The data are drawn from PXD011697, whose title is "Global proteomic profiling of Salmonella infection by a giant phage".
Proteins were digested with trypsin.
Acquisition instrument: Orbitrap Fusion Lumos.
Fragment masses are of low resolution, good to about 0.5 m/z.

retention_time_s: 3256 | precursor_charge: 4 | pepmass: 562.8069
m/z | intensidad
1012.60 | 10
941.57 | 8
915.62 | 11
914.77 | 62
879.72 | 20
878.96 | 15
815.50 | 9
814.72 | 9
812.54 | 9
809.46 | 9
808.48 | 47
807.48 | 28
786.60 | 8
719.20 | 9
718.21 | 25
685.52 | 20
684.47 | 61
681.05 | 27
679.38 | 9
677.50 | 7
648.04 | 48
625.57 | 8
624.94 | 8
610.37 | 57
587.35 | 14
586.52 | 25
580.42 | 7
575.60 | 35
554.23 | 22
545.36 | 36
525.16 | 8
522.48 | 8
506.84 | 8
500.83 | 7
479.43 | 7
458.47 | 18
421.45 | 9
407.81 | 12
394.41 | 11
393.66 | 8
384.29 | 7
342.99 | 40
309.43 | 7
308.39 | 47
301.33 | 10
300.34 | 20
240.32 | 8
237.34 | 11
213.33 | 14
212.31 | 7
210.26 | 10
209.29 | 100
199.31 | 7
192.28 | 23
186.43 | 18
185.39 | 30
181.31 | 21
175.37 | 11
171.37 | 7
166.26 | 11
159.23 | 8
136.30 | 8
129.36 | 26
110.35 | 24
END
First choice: AHVIAGAGHWVHAEKPEAVLR
Assignment confidence: very high
Chemical formula: C102H158N32O26; Explained intensity: 58%; Backbone bonds with an ion: 14 of 20
Annotation: 110.35 -> imm H | 159.23 -> imm W | 175.37 -> y(1) | 181.31 -> a(2) | 209.29 -> b(2) | 308.39 -> b(3) | 342.99 -> y(6)^2 | 384.29 -> y(10)^3 | 407.81 -> b(9)^2 | 421.45 -> b(4) | 458.47 -> y(4) | 500.83 -> b(10)^2 | 506.84 -> y(9)^2 | 575.60 -> y(10)^2 | 610.37 -> y(17)^3 | 624.94 -> y(11)^2 | 648.04 -> y(18)^3 | 677.50 -> b(8) | 681.05 -> y(19)^3 | 684.47 -> y(6) | 685.52 -> y(6) isotope | 718.21 -> y(12)^2 | 812.54 -> y(7) | 814.72 -> b(9) | 878.96 -> y(16)^2 | 914.77 -> y(17)^2 | 941.57 -> y(8) | 1012.60 -> y(9)